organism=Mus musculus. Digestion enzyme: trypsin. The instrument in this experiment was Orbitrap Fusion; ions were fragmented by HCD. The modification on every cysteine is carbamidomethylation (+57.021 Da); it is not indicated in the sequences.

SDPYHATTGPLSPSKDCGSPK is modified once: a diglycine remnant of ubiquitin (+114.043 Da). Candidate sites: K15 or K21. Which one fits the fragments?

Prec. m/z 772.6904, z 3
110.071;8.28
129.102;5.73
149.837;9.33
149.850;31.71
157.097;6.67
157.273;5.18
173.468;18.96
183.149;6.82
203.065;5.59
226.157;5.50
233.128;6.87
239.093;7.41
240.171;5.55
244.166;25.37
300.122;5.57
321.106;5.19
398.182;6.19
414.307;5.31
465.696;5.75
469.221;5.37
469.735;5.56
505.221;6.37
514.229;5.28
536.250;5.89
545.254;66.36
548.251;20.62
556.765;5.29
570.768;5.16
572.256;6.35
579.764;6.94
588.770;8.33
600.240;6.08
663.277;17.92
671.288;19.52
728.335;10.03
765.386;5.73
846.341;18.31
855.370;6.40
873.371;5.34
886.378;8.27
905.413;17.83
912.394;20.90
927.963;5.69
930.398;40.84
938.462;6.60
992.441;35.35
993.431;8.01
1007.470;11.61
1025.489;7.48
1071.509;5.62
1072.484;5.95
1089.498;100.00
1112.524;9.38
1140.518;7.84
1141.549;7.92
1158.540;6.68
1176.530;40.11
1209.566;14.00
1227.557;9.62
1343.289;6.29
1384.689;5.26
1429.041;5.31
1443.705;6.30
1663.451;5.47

Position of the modification: K15. Written out: SDPYHATTGPLSPSK(gg)DCGSPK. With the modification on K15 there is a fit to y2 at 244.166, y5 at 548.251 and y6 at 663.277; with it on K21 there is not.

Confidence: almost certain
Identified fragments: {"y2 +PK": 244.166, "y5 +CGS": 548.251, "y6 +D": 663.277, "y7 +K(gg)": 905.413, "y8 +S": 992.441, "y9 +P": 1089.498, "y9++": 545.254, "y10 +S": 1176.530, "y10++": 588.770, "y13 +GPL": 1443.705, "b2 +SD": 203.065, "b3 +P": 300.122, "b5 +YH": 600.240, "b6 +A": 671.288, "b8 +TT": 873.371, "b9 +G": 930.398, "b9++": 465.696, "b10++ +P": 514.229, "b11 +L": 1140.518, "b11++": 570.768, "b12 +S": 1227.557, "b18++": 993.431, "y1-H2O": 129.102, "y3-H2O++": 157.097, "y9-H2O": 1071.509, "y9-NH3": 1072.484, "y9-H2O++": 536.250, "y10-H2O": 1158.540, "y10-H2O++": 579.764, "b8-H2O": 855.370, "b9-H2O": 912.394, "b10-H2O++": 505.221, "b12-H2O": 1209.566, "PYH internal": 398.182, "PYHA internal": 469.221, "imm(H)": 110.071}